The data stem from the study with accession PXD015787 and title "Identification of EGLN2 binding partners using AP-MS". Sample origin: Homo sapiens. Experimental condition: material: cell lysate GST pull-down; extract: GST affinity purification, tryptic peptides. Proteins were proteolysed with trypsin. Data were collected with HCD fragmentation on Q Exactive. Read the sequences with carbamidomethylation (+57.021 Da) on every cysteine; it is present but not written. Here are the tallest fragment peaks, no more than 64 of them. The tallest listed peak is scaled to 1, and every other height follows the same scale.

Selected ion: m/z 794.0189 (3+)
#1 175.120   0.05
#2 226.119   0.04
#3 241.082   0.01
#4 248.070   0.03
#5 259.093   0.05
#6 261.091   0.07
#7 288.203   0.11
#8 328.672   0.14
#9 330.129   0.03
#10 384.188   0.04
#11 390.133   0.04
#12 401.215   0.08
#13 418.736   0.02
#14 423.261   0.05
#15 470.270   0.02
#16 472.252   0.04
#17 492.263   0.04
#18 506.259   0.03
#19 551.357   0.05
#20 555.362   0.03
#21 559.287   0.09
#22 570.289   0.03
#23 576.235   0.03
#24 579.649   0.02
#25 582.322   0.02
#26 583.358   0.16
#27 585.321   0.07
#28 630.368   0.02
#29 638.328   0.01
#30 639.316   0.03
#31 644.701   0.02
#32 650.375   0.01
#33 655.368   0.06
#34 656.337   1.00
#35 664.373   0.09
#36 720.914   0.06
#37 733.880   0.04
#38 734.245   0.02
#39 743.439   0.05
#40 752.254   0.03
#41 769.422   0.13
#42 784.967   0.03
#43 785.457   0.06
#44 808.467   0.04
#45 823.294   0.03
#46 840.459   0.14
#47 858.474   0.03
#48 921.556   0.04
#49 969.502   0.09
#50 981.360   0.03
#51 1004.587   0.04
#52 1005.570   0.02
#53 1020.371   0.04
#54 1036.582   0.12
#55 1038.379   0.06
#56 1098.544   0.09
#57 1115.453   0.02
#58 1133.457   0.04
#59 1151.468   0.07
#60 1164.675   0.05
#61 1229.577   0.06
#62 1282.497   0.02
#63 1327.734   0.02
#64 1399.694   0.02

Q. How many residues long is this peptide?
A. Residues: 24.

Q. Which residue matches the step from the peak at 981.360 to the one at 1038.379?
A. The match is glycine (G): gap 57.019, residue mass 57.021.

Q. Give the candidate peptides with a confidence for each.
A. SCSSGSGEASAGLMEEALPSAPER - 0.99

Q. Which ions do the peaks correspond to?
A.
y1+	175.120
int(EE-H2O)	241.082
b2+	248.070
int(EE)	259.093
int(ME)	261.091
y6++	328.672
int(EEA)	330.129
y3-NH3+	384.188
int(MEE)	390.133
y3+	401.215
y4+	472.252
y5+	559.287
y6-H2O+	638.328
y6-NH3+	639.316
y6+	656.337
b8-H2O+	734.245
b8+	752.254
y7+	769.422
b9+	823.294
y8+	840.459
y9+	969.502
b11+	981.360
b12-H2O+	1020.371
b12+	1038.379
y10+	1098.544
b13-H2O+	1133.457
b13+	1151.468
y11+	1229.577
b14+	1282.497
y13+	1399.694

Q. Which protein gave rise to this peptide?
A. Prolyl hydroxylase EGLN2 (EGLN2, Q96KS0), residues 153 to 176.

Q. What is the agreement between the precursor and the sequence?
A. That is an error of +1.3 ppm, since the calculated m/z is 794.0179.